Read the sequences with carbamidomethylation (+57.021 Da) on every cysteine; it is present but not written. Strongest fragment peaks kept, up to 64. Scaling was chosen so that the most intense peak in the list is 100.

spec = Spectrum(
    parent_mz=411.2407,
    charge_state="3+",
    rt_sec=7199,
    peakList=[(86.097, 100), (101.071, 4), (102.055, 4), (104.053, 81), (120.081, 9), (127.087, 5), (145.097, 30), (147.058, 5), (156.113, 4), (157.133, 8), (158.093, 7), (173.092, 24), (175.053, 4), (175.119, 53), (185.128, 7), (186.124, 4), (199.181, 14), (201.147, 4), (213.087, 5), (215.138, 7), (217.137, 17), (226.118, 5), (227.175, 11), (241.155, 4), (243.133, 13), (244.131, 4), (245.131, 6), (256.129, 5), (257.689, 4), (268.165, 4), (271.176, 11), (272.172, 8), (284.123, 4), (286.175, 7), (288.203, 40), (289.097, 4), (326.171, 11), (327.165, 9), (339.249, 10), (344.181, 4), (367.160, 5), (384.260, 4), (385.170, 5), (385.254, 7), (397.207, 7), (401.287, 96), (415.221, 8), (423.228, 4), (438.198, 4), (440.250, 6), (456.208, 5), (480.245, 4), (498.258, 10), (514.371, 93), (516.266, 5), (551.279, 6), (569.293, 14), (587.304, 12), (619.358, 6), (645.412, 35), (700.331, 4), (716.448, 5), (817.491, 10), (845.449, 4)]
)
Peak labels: 175.119 -> y(1) +R; 288.203 -> y(2) +L; 401.287 -> y(3) +L; 201.147 -> y(3)++; 514.371 -> y(4) +L; 257.689 -> y(4)++; 645.412 -> y(5) +M; 716.448 -> y(6) +A; 817.491 -> y(7) +T; 173.092 -> b(2) +TA; 286.175 -> b(3) +L; 415.221 -> b(4) +E; 516.266 -> b(5) +T; 587.304 -> b(6) +A; 158.093 -> y(1)-NH3; 271.176 -> y(2)-NH3; 384.260 -> y(3)-NH3; 268.165 -> b(3)-H2O; 397.207 -> b(4)-H2O; 498.258 -> b(5)-H2O; 569.293 -> b(6)-H2O; 700.331 -> b(7)-H2O; 145.097 -> a(2); 157.133 -> internal AL-CO; 185.128 -> internal AL; 199.181 -> internal LL-CO; 215.138 -> internal LE-CO; 217.137 -> internal ML-CO; 227.175 -> internal LL; 243.133 -> internal LE; 245.131 -> internal ML; 326.171 -> internal LET-H2O; 344.181 -> internal LET; 86.097 -> immonium L/I; 102.055 -> immonium E; 104.053 -> immonium M
Best match: TALETAMLLLR (0.99)
PTMs: none
Formula: C54H98N14O16S
Error: -0.3 ppm
Matched intensity: 84%
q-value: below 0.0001
Taxon: Nematostella vectensis

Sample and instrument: This one is from Nematostella vectensis. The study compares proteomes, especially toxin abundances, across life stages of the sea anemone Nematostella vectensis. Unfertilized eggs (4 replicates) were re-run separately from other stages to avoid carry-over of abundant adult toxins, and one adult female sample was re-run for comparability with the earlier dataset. For digestion, trypsin was used. Mass spectrometer: Q Exactive. Fragmentation method: HCD.